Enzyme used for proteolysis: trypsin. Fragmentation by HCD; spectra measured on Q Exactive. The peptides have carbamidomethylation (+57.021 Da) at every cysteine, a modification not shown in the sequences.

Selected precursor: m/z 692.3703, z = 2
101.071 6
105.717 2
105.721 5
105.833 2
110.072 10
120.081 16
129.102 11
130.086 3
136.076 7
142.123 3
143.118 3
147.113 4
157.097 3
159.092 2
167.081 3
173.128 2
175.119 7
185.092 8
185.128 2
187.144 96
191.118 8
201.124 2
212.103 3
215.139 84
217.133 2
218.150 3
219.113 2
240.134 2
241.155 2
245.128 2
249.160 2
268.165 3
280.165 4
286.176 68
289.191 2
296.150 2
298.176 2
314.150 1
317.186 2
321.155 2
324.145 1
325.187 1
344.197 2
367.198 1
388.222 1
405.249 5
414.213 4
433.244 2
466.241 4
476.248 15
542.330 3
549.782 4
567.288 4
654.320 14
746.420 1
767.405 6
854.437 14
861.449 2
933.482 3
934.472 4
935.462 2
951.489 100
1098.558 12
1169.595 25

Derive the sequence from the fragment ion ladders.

The 2+ precursor at m/z 692.3703 corresponds to a neutral mass of 1382.726 Da.

y ions read from the C-terminal end; the starting point is water plus a proton (19.018):
y1 175.119: +156.101 = R
y 466.241: +291.122 = possibly Q + Y
y 567.288: +101.047 = T
y 654.320: +87.032 = S
y 767.405: +113.085 = L/I
y 854.437: +87.032 = S
y 951.489: +97.052 = P
y 1098.558: +147.069 = F
y 1169.595: +71.037 = A
Subtract the last y ion from the whole peptide (MH+): 214.14 = possibly L/I + T

We read the b series from the N-terminus, starting from a proton (1.007):
b2 215.139: +214.132 = possibly L/I + T
b3 286.176: +71.037 = A
b4 433.244: +147.068 = F

Sequence with mass gaps: <gap 214.132>AFPSLST<gap 291.122>R. Mass does not tell L from I, so L stands for either.

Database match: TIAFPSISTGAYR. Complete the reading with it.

214.132 Da is TI, whose residues add up to 214.132.
291.122 Da is GAY, whose residues add up to 291.122.
Calculated mass 1382.719 Da; observed 1382.726 Da.

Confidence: near certain, 99%
Ions assigned: 951.489: y9 | 187.144: a2 | 215.139: b2 | 286.176: b3 | 1169.595: y11 | 120.081: imm(F) | 476.248: y9 2+ | 654.320: y6 | 854.437: y8 | 1098.558: y10 | 191.118: internal AF-CO | 185.092: internal PS | 136.076: imm(Y) | 175.119: y1 | 767.405: y7 | 405.249: a4 | 567.288: y5 | 466.241: y4 | 280.165: internal PSI-H2O | 549.782: y10 2+ | 933.482: y9-H2O | 157.097: internal PS-CO | 167.081: internal PS-H2O | 268.165: b3-H2O | 219.113: internal AF | 173.128: internal SI-CO | 185.128: internal IA | 217.133: internal FP-CO | 298.176: internal PSI | 201.124: internal SI | 433.244: b4 | 321.155: y2-NH3 | 245.128: internal FP
Probable second peptide in the scan: YLHWGDLAEKDGFPNIAK/3 at m/z 692.02, with 147.113: y1 | 218.150: y2 | 414.213: b3 | 542.330: y5 | 746.420: y7 | 861.449: y8